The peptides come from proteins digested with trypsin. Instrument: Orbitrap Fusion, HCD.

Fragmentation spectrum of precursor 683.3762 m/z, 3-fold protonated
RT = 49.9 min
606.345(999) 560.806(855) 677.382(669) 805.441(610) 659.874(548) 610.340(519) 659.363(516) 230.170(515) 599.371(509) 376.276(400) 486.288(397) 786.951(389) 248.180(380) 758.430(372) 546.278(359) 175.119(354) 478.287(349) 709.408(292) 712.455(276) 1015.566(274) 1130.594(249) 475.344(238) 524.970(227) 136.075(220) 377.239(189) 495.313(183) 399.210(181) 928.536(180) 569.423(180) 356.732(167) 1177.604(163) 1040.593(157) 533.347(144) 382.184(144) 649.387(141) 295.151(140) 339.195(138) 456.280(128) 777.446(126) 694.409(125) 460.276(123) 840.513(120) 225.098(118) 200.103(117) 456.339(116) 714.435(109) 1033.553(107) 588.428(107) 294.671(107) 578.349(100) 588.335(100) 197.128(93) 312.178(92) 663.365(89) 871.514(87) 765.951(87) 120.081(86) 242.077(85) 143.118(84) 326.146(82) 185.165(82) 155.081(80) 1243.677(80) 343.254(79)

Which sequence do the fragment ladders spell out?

Precursor neutral mass is 2047.107 Da (m/z 683.3762, charge state 3+).

The y series goes from the C-terminus, and its starting value is water plus a proton (19.018):
y1 175.119: +156.101 = R
y2 312.178: +137.059 = H
y3 399.210: +87.032 = S
y4 546.278: +147.068 = F
y5 659.363: +113.085 = L/I
y6 758.430: +99.067 = V
y7 871.514: +113.084 = L/I
y8 928.536: +57.022 = G
y9 1015.566: +87.030 = S
y10 1130.594: +115.028 = D
y11 1243.677: +113.083 = L/I
Interval from the last y ion to the full peptide (MH+): 804.44 = an unassigned stretch

b series, N-terminal residue first, counted from a proton (1.007):
b1 377.239: +376.232 = F with the terminal +229.16
b2 478.287: +101.048 = T
b3 606.345: +128.058 = Q
b4 677.382: +71.037 = A
b5 805.441: +128.059 = Q
b7 1033.553: +228.112 = a mass that would fit D + L/I, or E + V, or M + P
b9 1177.604: +144.051 = a mass that would fit G + S

So the match is (tmt)-FTQAQLDSGLVLFSHR, and its mass works out to 2047.105 Da. The mass differences alone cannot distinguish L from I.

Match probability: 99%
Annotation:
y1 175.12
y2 312.18
y3 399.21
y4 546.28
y5 659.36
y6 758.43
y7 871.51
y8 928.54
y9 1015.57
y10 1130.59
y11 1243.68
b1 377.24
b2 478.29
b3 606.35
b4 677.38
b5 805.44
b7 1033.55
b9 1177.60
y2-NH3 295.15
y3-NH3 382.18
b2-H2O 460.28
b3-H2O 588.34
a3 578.35
a4 649.39
a5 777.45
int QA 200.10
int SH 225.10
F immonium 120.08
tag ion 230.17